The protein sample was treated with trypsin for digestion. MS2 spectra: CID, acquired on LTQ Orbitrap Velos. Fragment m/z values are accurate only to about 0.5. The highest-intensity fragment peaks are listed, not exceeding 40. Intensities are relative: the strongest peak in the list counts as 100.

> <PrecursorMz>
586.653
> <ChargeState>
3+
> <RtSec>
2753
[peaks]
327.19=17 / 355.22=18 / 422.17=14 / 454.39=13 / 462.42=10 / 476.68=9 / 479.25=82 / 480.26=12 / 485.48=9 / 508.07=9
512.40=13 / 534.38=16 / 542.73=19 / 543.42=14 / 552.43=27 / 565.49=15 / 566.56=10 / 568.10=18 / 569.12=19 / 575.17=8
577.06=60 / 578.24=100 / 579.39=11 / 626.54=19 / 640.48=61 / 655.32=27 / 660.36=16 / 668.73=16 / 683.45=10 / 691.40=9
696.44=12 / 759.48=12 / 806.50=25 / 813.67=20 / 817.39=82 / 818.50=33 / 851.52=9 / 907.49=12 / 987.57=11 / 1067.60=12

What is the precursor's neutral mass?
Result 1756.937 Da; calc: (m/z − 1.00728) × 3.

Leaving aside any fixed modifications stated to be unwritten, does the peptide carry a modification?
Yes. The peptide carries the following: oxidation on M15.

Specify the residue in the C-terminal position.
Lysine, i.e. K.

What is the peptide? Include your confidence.
GKLDAVAPVTDIVGM[Oxidation]QK
P(correct): 99%

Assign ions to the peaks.
422.17 [y_3], 454.39 [y_8++], 476.68 [b_10++], 479.25 [y_4], 480.26 [y_4 M+1], 534.38 [b_11++], 543.42 [y_10-H2O++], 552.43 [y_10++], 578.24 [y_5], 579.39 [y_5 M+1], 640.48 [b_13++], 655.32 [b_7], 668.73 [b_14++], 691.40 [y_6], 806.50 [b_16++ or y_7], 907.49 [y_8], 1067.60 [b_11]

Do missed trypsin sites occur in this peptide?
Total missed: 1 (after K2).